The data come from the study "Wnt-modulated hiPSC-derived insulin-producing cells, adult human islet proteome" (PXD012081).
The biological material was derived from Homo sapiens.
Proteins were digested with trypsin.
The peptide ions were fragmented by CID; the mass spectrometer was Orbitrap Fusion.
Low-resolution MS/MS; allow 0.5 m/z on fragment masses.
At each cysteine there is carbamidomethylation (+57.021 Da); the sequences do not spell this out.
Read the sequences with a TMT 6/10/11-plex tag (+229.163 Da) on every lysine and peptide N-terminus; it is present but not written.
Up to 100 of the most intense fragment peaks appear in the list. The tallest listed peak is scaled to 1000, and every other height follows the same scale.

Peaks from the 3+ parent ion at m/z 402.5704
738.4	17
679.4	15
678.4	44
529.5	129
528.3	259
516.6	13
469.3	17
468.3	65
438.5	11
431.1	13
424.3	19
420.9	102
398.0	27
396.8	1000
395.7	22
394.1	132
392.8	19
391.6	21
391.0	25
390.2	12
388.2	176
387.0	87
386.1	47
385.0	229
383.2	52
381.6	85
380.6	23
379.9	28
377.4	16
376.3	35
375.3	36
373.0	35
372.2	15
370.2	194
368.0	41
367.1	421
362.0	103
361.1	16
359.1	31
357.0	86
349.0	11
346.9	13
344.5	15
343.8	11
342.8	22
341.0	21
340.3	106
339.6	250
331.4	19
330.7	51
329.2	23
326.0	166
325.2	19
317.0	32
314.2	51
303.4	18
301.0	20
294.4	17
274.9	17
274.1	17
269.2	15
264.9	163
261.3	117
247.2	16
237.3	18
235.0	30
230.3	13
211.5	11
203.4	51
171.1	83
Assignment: HTPLPQQR
Certainty: 95%
Could also be: -
Formula: C50[13C]4H89N16[15N]O14
Calculated mass: 1204.6879 Da
Protein's organism: Homo sapiens
Observed mass: 1204.689 Da
Residues the ladder does not order: P3-L4, Q6-R8
Peak annotations: p-H2O^3 396.8; b1 367.1; y4 528.3; b4^2 339.6; y6^2 370.2; b5^2 388.2; y4^2 264.9; b2 468.3; b4 678.4; b1 13C 368.0; b2 13C 469.3; b4 13C 679.4